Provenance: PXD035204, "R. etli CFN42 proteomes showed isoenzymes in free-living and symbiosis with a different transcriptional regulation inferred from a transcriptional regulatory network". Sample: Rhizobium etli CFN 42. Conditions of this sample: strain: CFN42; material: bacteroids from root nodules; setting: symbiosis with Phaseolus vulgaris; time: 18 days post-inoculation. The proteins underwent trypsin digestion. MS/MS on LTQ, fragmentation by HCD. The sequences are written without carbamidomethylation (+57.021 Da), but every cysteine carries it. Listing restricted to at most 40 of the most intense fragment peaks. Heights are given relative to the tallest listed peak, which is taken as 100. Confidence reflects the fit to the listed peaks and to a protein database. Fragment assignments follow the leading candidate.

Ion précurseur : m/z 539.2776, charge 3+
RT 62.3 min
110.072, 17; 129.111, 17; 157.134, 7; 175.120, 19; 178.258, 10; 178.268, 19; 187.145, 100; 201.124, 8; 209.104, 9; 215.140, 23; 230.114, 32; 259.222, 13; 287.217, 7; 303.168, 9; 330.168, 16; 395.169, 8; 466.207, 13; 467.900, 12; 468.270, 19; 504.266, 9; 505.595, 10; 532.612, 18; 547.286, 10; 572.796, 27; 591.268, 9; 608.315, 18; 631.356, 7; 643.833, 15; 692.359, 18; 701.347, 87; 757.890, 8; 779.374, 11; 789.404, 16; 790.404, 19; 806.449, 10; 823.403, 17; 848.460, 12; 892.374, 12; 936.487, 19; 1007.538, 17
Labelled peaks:
| m/z | ion |
|---|---|
| 175.120 | y1 |
| 468.270 | y4 |
| 303.168 | y5^2 |
| 692.359 | y6 |
| 823.403 | y7 |
| 936.487 | y8 |
| 504.266 | y9^2 |
| 572.796 | y10^2 |
| 608.315 | y11^2 |
| 643.833 | y12^2 |
| 701.347 | y13^2 |
| 467.900 | y13^3 |
| 757.890 | y14^2 |
| 505.595 | y14^3 |
| 215.140 | b2 |
| 330.168 | b3 |
| 187.145 | a2 |
| 209.104 | int. AH |
| 395.169 | int. DAAH |
| 110.072 | H immonium |
Best candidate: TLDAAHALMSHGVHR
Confidence: 0.99
Mods: none; Molecular formula: C68H110N24O20S; Mass error: +3.8 ppm; Share of listed intensity explained: 63%; Bond coverage: 12 of 14; From protein: Hypothetical conserved protein (RHE_CH02815, Q2K6F3); Protein positions: 169-183; Observed mass: 1614.811 Da; Order taken from the database: G12-H14